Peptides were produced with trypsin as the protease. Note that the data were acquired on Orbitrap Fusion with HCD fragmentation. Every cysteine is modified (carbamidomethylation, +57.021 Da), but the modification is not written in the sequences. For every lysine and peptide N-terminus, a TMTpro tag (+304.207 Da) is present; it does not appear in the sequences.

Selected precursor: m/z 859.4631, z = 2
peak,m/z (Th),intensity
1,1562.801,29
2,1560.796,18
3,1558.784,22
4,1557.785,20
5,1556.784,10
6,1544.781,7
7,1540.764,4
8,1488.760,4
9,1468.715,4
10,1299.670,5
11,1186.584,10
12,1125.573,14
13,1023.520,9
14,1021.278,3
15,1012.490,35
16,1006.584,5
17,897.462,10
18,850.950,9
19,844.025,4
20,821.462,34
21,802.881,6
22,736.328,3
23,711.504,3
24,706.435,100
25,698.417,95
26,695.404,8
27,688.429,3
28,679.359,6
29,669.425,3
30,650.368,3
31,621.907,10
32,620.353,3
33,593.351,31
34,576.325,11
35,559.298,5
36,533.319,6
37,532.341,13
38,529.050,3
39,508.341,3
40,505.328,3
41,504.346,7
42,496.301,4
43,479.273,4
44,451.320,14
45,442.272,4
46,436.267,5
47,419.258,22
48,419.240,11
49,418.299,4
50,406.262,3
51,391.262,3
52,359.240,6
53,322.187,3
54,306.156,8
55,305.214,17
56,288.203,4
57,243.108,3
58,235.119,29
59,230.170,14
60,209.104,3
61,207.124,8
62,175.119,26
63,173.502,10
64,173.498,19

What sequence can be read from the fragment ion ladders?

For the precursor at m/z 859.4631 in charge state 2+, the neutral mass is 1716.912 Da.

y series (read from the C-terminus; start 19.018, water plus a proton):
y1 175.119: +156.101 = R
y2 288.203: +113.084 = L/I
y3 359.240: +71.037 = A
y4 496.301: +137.061 = H
y5 593.351: +97.050 = P
y6 706.435: +113.084 = L/I
y7 821.462: +115.027 = D
y9 1023.520: +202.058 = possibly A + M, or D + S (order not shown)
y10 1186.584: +163.064 = Y
y11 1299.670: +113.086 = L/I
MH+ - last y ion: 418.25 = N with the terminal +304.21

From a start of one proton (1.007), the b ions read from the N-terminal end:
b1 419.258: +418.251 = N with the terminal +304.21
b2 532.341: +113.083 = L/I
b3 695.404: +163.063 = Y
b5 897.462: +202.058 = possibly A + M, or D + S (order not shown)
b6 1012.490: +115.028 = D
b7 1125.573: +113.083 = L/I

These singly charged ions give only part of the sequence: NLY<202.058>DLPHALR. Leu and Ile weigh the same, so both are written L.

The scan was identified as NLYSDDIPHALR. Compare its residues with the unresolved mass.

SD accounts for the 202.058 gap (calc. 202.059).
The whole peptide comes to 1716.912 Da, against 1716.912 measured.

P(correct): 0.99
Peak identities:
* 706.435 = y6
* 1012.490 = b6
* 821.462 = y7
* 593.351 = y5
* 235.119 = int PH
* 175.119 = y1
* 419.258 = b1
* 305.214 = intact tag
* 1125.573 = b7
* 532.341 = b2
* 576.325 = y5-17
* 419.240 = int IPHA
* 897.462 = b5
* 1186.584 = y10
* 850.950 = prec-17^2+
* 1023.520 = y9
* 306.156 = int PHA
* 207.124 = int PH-28
* 695.404 = b3
* 504.346 = a2
* 359.240 = y3
* 1299.670 = y11
* 479.273 = y4-17
* 288.203 = y2
* 496.301 = y4
* 391.262 = a1
* 322.187 = int HAL
* 209.104 = int HA